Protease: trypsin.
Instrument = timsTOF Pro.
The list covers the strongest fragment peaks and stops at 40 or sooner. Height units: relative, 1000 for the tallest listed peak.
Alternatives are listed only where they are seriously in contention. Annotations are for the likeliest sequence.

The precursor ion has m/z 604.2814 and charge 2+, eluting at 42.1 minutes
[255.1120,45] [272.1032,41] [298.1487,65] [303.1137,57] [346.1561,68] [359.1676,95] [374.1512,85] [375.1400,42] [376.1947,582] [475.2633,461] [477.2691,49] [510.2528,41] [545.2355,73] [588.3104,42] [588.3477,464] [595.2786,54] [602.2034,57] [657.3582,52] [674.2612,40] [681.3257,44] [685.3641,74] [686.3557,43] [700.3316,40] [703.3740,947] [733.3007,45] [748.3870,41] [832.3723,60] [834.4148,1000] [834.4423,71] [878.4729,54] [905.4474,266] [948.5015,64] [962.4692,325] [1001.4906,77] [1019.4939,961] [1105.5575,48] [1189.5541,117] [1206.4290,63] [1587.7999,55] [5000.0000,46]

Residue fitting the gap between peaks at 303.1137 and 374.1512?
Difference 71.0375, in line with alanine (A) (residue mass 71.0371).

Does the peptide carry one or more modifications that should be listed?
No modification to report.

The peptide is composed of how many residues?
Length: 13 residues.

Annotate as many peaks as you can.
- y8+, 834.4148
- y11+, 1019.4939
- y7+, 703.3740
- y4+, 376.1947
- y6+, 588.3477
- y5+, 475.2633
- y10+, 962.4692
- y9+, 905.4474
- y4-NH3+, 359.1676
- b5+, 374.1512
- y11-H2O+, 1001.4906
- y7-H2O+, 685.3641
- a5+, 346.1561
- b9+, 832.3723
- b7-H2O+, 602.2034
- b4+, 303.1137
- precursor-H2O++, 595.2786
- b8+, 733.3007
- y7-NH3+, 686.3557
- y11++, 510.2528

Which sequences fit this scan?
1) GMGGAMDLVGSGR - 0.99

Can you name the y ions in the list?
y4, y5, y6, y7, y8, y9, y10 and y11.

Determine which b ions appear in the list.
b4, b5, b8 and b9.

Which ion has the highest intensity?
The signal at m/z 834.4148 is annotated y8+: the last 8 residues (MDLVGSGR), charge 1+.